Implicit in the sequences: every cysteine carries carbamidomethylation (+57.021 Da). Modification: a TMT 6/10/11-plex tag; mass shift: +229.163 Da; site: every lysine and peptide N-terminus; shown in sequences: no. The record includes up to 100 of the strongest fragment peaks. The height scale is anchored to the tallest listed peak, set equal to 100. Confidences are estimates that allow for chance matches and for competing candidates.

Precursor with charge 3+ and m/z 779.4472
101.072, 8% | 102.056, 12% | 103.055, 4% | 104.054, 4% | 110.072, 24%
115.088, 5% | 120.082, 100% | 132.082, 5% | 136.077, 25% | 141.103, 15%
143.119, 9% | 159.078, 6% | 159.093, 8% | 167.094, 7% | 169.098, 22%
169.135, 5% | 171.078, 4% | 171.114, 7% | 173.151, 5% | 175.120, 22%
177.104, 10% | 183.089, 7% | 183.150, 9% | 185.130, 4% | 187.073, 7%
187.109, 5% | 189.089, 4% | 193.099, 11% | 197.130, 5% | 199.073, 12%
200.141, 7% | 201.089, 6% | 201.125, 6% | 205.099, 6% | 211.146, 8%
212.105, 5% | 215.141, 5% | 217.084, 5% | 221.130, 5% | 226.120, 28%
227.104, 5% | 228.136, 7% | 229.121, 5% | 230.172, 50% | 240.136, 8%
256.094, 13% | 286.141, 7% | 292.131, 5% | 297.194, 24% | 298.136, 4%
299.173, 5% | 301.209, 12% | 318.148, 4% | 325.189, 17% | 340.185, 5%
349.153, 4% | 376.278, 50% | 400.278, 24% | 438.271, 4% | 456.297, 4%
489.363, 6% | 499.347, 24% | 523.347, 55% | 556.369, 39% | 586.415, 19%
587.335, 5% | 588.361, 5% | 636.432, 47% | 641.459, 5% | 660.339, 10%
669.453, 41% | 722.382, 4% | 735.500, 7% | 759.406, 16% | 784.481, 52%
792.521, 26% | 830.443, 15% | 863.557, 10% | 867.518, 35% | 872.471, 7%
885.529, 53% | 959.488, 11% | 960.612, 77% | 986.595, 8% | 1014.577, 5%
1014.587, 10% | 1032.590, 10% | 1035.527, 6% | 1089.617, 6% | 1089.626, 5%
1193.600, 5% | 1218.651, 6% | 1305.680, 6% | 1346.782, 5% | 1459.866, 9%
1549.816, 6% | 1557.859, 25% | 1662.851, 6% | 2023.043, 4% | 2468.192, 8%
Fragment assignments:
| m/z | ion |
|---|---|
| 102.056 | imm(E) |
| 120.082 | imm(F) |
| 141.103 | internal AP-CO |
| 143.119 | internal GI-CO |
| 159.078 | internal SA |
| 169.098 | internal AP |
| 171.114 | internal GI |
| 177.104 | internal FG-CO |
| 187.073 | internal GE |
| 189.089 | internal DT-CO |
| 199.073 | internal DT-H2O |
| 201.125 | internal ID-CO |
| 205.099 | internal FG |
| 217.084 | internal DT |
| 226.120 | internal PAG |
| 228.136 | internal AGV |
| 229.121 | internal ID |
| 230.172 | tag ion |
| 240.136 | internal APA |
| 286.141 | internal GID |
| 301.209 | b1 |
| 325.189 | internal PAGV |
| 376.278 | y1 |
| 400.278 | b2 |
| 438.271 | internal PAGVL |
| 499.347 | b3 |
| 523.347 | y2 |
| 556.369 | b4 |
| 636.432 | y3 |
| 641.459 | a5 |
| 669.453 | b5 |
| 735.500 | y4 |
| 784.481 | b6 |
| 792.521 | y5 |
| 863.557 | y6 |
| 867.518 | b7-H2O |
| 885.529 | b7 |
| 960.612 | y7 |
| 1014.587 | b8-H2O |
| 1032.590 | b8 |
| 1089.617 | b9 |
Suggested sequence: AVVGIDTFGESAPAGVLFK
Chance of being right: 99%
Chemical formula: C103[13C]8H176N22[15N]2O30 | Cleavages seen: 16 of 18 | Source protein: Transketolase (tktA, Q0K6Z9) | Observed mass: 2335.320 Da | Peptide ends: one end was not made by the enzyme | Order not fixed by the main ion series: E10-A12

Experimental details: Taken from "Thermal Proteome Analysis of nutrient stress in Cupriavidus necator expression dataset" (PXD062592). Sample from Cupriavidus necator H16. Cells lysed in urea or heated over a 30–100 °C gradient then lysed; tryptic digestion, TMT-10plex labelling for thermal profiling; nano-LC C18, 300 min gradient; Q Exactive positive mode, top-12 DDA HCD; MaxQuant search. Conditions of this sample: strain: H16; material: cells. Proteins were proteolysed with trypsin. Measurements were performed with Q Exactive as the instrument. The peak lists were processed by MaxQuant, which moves fragments of known charge to their 1+ m/z.